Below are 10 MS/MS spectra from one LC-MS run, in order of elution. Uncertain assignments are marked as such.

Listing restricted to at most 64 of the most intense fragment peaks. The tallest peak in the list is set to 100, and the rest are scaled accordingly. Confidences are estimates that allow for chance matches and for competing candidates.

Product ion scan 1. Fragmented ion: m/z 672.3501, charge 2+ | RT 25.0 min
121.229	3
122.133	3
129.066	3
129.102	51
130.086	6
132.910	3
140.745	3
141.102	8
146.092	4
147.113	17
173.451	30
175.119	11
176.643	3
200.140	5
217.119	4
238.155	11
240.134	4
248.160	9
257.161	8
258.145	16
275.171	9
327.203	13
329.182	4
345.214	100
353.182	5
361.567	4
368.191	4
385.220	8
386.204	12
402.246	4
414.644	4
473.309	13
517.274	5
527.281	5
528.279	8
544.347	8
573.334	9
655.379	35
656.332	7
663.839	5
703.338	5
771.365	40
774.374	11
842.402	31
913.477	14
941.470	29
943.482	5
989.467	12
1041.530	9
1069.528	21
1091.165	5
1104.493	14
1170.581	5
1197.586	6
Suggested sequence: IREEQN[+0.9840]AVQQK 0.99
Modified residues: deamidation on N6
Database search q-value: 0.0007
Assigned peaks: 129.102 y1-H2O; 130.086 y1-NH3; 147.113 y1; 257.161 y2-H2O; 258.145 y2-NH3; 275.171 y2; 385.220 y3-H2O; 386.204 y3-NH3; 528.279 b4; 573.334 y5; 656.332 b5; 663.839 precursor-NH3²⁺; 771.365 b6; 842.402 b7; 913.477 a8; 941.470 b8; 1041.530 a9; 1069.528 b9; 1197.586 b10

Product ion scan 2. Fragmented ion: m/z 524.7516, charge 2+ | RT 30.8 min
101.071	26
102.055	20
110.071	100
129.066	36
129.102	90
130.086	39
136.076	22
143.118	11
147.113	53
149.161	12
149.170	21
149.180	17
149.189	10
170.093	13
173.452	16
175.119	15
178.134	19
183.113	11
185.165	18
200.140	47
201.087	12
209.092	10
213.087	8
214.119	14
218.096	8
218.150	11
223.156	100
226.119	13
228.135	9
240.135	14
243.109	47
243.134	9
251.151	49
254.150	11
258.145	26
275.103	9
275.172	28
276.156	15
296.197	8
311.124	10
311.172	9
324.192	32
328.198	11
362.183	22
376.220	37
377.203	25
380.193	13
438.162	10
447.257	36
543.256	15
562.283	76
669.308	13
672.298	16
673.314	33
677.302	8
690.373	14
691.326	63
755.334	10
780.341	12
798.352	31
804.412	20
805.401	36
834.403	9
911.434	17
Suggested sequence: HIEYETEK 0.99
Modified residues: none
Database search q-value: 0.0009
Assigned peaks: 102.055 imm E; 110.071 imm H; 129.102 y1-H2O; 130.086 y1-NH3; 136.076 imm Y; 147.113 y1; 223.156 a2; 251.151 b2; 258.145 y2-H2O; 276.156 y2; 362.183 b3-H2O; 377.203 y3; 380.193 b3; 543.256 b4; 669.308 y5; 672.298 b5; 755.334 b6-H2O; 780.341 y6-H2O; 798.352 y6; 911.434 y7

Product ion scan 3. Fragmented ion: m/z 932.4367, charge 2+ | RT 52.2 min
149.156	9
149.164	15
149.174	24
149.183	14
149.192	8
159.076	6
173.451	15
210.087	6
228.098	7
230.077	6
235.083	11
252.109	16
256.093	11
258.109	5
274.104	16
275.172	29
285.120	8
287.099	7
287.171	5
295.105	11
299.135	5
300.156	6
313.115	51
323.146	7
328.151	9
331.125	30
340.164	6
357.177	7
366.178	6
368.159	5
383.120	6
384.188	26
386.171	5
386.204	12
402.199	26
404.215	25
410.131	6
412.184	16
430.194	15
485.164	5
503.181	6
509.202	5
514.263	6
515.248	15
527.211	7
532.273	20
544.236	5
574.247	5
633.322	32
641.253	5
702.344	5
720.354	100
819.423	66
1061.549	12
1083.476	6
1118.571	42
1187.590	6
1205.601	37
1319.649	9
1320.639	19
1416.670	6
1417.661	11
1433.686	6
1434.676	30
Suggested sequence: DGTGVNNSGEIVSTQEGAK picked at isotope +1 0.50; DGTGVNN[+0.9840]SGEIVSTQEGAK 0.35
Assigned peaks for the first candidate: 159.076 internal GT; 256.093 b3-H2O; 258.109 internal QE; 274.104 b3; 275.172 y3; 300.156 internal GEI; 313.115 b4-H2O; 331.125 b4; 386.171 internal QEGA; 386.204 y4-H2O; 402.199 a5; 404.215 y4; 412.184 b5-H2O; 430.194 b5; 514.263 y5-H2O; 515.248 y5-NH3; 527.211 b6-NH3; 532.273 y5; 544.236 b6; 633.322 y6; 641.253 b7-NH3; 702.344 y7-H2O; 720.354 y7; 819.423 y8; 1061.549 y10; 1118.571 y11; 1187.590 y12-H2O; 1205.601 y12; 1319.649 y13; 1416.670 y14-NH3; 1433.686 y14

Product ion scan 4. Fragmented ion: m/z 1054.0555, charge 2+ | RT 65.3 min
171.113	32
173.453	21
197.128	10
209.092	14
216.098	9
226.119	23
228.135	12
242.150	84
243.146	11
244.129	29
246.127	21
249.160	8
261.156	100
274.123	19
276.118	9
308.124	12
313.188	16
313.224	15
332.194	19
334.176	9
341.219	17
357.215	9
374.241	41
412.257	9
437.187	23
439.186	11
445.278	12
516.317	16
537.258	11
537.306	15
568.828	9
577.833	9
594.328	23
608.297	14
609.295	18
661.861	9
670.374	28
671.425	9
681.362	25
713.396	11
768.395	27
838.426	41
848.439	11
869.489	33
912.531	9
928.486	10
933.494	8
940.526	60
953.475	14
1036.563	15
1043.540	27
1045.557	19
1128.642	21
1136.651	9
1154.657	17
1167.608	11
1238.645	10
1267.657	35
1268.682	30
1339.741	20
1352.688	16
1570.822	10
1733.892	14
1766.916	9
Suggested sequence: GLAVASNK[+14.0157]NAITNASSGYINK 0.85
Modified residues: methylation on K8
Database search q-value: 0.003
Assigned peaks: 171.113 b2; 216.098 internal TN; 228.135 internal IN; 242.150 b3; 243.146 y2-H2O; 244.129 y2-NH3; 261.156 y2; 308.124 internal SGY; 313.224 a4; 334.176 internal GYI; 341.219 b4; 357.215 y3-NH3; 374.241 y3; 412.257 b5; 537.306 y4; 568.828 b12-H2O²⁺; 577.833 b12²⁺; 594.328 y5; 661.861 b14-NH3²⁺; 670.374 b14²⁺; 681.362 y6; 768.395 y7; 848.439 y16²⁺; 869.489 b9; 912.531 a10; 933.494 y18²⁺; 940.526 b10; 953.475 y9; 1045.557 precursor-NH3²⁺; 1136.651 b12-H2O; 1154.657 b12; 1167.608 y11; 1238.645 y12; 1339.741 b14; 1352.688 y13; 1570.822 b17; 1733.892 b18; 1766.916 y17

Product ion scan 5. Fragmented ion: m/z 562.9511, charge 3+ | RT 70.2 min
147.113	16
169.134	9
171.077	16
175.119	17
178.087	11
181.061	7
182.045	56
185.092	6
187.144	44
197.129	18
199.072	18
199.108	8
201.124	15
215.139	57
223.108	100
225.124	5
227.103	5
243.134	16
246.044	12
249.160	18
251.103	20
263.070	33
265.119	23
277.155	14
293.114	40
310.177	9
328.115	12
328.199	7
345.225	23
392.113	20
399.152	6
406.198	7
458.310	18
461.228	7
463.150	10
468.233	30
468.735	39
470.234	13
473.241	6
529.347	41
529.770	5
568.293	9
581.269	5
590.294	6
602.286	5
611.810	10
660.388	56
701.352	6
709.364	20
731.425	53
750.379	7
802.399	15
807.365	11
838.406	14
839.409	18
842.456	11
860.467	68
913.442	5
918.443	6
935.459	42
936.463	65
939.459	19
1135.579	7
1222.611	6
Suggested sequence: SYTISPVHTVEYYK 0.99
Modified residues: none
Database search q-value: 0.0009
Assigned peaks: 147.113 y1; 223.108 a2; 251.103 b2; 310.177 y2; 461.228 y7-H2O²⁺; 470.234 y7²⁺; 473.241 y3; 568.293 y9²⁺; 602.286 y4; 611.810 y10²⁺; 701.352 y5; 802.399 y6; 939.459 y7; 1135.579 y9; 1222.611 y10

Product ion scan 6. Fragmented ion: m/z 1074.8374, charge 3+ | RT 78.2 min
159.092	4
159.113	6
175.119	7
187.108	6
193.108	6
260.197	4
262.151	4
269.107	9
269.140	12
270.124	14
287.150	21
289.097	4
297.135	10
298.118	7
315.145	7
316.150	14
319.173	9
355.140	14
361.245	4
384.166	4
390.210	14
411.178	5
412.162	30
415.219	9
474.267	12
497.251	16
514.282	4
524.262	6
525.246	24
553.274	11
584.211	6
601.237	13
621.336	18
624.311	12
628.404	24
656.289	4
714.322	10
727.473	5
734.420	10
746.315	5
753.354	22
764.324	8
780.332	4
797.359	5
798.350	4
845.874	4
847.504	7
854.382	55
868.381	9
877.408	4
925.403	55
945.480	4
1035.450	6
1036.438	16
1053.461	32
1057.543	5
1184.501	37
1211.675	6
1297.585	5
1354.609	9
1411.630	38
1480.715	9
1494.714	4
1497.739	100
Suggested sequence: DDLKNIEARHM[+15.9949]ATGNYDENDLSSIENLK picked at isotope +1 0.15; DDLKN[+0.9840]IEARHM[+15.9949]ATGNYDENDLSSIENLK 0.10; DDLKNIEARHM[+15.9949]ATGN[+0.9840]YDENDLSSIENLK 0.05; DDLKNIEARHM[+15.9949]ATGNYDENDLSSIEN[+0.9840]LK 0.05
Assigned peaks for the first candidate: 260.197 y2; 316.150 a3; 1494.714 b13-NH3

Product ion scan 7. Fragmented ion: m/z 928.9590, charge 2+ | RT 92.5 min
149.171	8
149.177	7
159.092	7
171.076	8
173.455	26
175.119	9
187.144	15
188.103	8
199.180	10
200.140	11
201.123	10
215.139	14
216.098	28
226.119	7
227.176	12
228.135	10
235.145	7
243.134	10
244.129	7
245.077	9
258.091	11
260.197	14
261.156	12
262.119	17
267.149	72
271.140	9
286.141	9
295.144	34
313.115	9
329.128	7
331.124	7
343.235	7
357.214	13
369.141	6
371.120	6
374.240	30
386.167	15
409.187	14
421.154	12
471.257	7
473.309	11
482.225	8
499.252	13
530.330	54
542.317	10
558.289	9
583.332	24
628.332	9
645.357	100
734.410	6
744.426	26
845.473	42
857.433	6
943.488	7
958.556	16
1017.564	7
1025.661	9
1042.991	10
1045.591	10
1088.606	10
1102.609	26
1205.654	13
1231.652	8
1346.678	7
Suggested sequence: FFNTDEGSITVN[+0.9840]GVNIK picked at isotope +1 0.70
Assigned peaks: 187.144 internal IT-CO; 188.103 internal NT-CO; 200.140 internal NI-CO; 201.123 internal SI; 215.139 internal IT; 216.098 internal NT; 228.135 internal NI; 245.077 internal DE; 260.197 y2; 262.119 internal FN; 267.149 a2; 271.140 internal GVN; 295.144 b2; 313.115 internal NTD-H2O; 331.124 internal NTD; 357.214 y3-NH3; 374.240 y3; 386.167 internal N[+0.9840]GVN; 409.187 b3; 473.309 y4; 530.330 y5; 628.332 y6-NH3; 645.357 y6; 744.426 y7; 845.473 y8; 958.556 y9; 1045.591 y10; 1102.609 y11; 1231.652 y12; 1346.678 y13

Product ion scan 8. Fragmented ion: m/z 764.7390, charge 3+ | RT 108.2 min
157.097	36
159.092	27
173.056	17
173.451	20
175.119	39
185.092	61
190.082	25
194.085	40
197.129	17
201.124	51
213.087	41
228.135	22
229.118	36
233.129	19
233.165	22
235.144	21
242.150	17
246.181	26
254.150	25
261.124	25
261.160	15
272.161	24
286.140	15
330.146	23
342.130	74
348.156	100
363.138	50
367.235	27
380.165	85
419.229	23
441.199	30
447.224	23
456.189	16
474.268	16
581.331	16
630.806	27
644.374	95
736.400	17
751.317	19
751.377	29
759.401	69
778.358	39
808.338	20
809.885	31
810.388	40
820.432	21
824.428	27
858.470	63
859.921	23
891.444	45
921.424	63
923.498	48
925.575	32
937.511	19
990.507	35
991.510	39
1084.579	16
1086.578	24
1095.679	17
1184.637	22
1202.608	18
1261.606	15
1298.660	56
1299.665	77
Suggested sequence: SPYVPGWDTH[+57.0215]GLPIELQVVK 0.35
Assigned peaks: 157.097 a2; 159.092 imm W; 185.092 b2; 246.181 y2; 330.146 b3-H2O; 348.156 b3; 419.229 a4; 447.224 b4; 923.498 y16²⁺; 925.575 y8; 1095.679 y10

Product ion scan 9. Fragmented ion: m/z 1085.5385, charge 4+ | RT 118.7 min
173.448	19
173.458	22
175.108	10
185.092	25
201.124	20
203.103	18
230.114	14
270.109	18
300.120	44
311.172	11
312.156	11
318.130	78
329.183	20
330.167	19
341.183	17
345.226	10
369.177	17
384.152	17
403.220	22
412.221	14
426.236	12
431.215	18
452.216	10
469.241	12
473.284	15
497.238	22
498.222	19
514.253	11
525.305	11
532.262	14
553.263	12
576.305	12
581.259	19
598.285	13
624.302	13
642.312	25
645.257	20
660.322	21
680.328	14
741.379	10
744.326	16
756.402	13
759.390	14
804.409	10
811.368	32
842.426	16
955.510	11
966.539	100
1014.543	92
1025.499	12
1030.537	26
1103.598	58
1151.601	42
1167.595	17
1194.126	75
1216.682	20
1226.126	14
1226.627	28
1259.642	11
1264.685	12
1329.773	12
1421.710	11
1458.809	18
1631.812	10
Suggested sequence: unassigned

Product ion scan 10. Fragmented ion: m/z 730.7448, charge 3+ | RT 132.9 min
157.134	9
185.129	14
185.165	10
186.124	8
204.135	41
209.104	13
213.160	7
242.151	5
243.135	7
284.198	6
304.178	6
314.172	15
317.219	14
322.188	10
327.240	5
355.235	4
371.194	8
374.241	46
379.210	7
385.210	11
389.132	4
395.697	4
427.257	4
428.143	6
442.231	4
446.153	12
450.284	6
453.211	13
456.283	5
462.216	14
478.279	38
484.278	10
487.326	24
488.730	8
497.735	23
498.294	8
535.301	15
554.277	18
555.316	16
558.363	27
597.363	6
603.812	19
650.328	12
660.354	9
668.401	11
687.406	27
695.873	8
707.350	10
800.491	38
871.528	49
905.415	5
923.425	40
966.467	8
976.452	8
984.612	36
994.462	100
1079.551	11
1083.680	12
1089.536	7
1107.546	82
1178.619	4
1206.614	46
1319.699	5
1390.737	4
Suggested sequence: HAIGVGN[+0.9840]GTDALVIALEALGIGK 0.99
Modified residues: deamidation on N7
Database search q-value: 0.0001
Assigned peaks: 157.134 internal AI-CO; 185.129 internal AI; 185.165 internal LV-CO; 186.124 y2-H2O; 204.135 y2; 209.104 b2; 213.160 internal LV; 242.151 internal AIG; 243.135 internal LE; 284.198 internal ALV; 304.178 b3-H2O; 314.172 internal ALE; 317.219 y3; 322.188 b3; 355.235 internal ALGI; 371.194 internal EALG; 374.241 y4; 379.210 b4; 385.210 internal ALEA; 389.132 internal N[+0.9840]GTD; 395.697 b9-H2O²⁺; 427.257 internal IALE; 450.284 a5; 453.211 b10-H2O²⁺; 462.216 b10²⁺; 478.279 b5; 487.326 y5; 488.730 b11-H2O²⁺; 497.735 b11²⁺; 535.301 b6; 554.277 b12²⁺; 558.363 y6; 603.812 b13²⁺; 650.328 b7; 660.354 b14²⁺; 687.406 y7; 695.873 b15²⁺; 707.350 b8; 800.491 y8; 871.528 y9; 905.415 b10-H2O; 923.425 b10; 966.467 a11; 976.452 b11-H2O; 984.612 y10; 994.462 b11; 1079.551 a12; 1083.680 y11; 1089.536 b12-H2O; 1107.546 b12; 1178.619 a13; 1206.614 b13; 1319.699 b14; 1390.737 b15

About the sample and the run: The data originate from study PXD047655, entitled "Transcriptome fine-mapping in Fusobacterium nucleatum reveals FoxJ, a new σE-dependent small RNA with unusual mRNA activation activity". The sample comes from Fusobacterium nucleatum subsp. nucleatum ATCC 23726. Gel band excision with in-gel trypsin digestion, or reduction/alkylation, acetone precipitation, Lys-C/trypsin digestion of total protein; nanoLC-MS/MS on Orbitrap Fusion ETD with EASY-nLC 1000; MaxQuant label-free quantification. Conditions of this sample: strain: ATCC 23726; material: cells; genome: NZ_CP028109.1. Digestion protease: trypsin. These are HCD spectra acquired on Orbitrap Fusion.